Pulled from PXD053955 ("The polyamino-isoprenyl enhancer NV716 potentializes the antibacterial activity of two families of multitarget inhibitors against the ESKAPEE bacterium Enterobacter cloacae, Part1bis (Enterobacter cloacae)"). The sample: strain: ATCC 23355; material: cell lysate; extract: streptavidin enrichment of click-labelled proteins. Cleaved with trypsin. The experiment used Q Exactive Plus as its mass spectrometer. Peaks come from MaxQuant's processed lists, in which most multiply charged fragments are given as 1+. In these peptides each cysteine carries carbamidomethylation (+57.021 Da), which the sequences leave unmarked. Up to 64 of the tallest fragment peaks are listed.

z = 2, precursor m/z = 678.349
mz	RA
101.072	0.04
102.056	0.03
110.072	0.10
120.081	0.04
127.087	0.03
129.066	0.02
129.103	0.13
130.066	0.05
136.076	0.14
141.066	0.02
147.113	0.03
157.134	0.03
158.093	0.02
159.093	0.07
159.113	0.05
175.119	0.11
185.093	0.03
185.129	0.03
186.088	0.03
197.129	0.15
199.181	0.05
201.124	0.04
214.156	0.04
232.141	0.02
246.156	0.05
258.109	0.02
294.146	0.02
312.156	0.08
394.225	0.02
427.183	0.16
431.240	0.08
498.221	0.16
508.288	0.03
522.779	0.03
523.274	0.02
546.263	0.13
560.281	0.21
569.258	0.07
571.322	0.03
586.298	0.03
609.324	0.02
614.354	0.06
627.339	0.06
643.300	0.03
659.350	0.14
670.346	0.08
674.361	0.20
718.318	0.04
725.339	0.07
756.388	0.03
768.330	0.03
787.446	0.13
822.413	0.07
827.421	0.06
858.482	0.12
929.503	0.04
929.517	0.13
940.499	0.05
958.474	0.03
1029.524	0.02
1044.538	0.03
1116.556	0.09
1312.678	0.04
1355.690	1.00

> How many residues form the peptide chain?
The peptide has 13 residues.

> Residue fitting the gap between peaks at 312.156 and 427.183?
Difference 115.027, in line with aspartate (D) (residue mass 115.027).

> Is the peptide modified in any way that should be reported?
Yes. Present: cyclisation to pyroglutamate on the N-terminus.

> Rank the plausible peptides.
1) [Gln->pyro-Glu]-QTVDAALKDAQGR, 99%

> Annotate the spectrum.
{"Q immonium": 101.072, "y1-NH3": 158.093, "y1": 175.119, "a2": 185.093, "y2": 232.141, "int(DAA)": 258.109, "b3-H2O": 294.146, "b3": 312.156, "y7^2+": 394.225, "b4": 427.183, "y4": 431.240, "b5": 498.221, "y10^2+": 522.779, "y5": 546.263, "b6": 569.258, "y6": 674.361, "y7": 787.446, "y8": 858.482, "y9": 929.517, "y10": 1044.538, "precursor": 1355.690}

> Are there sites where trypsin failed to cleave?
1 skipped, after K8.

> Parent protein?
Maltodextrin-binding protein (DN595_15090, A0AB37VHF1), residues 384 to 396 (shared; other genes: 6).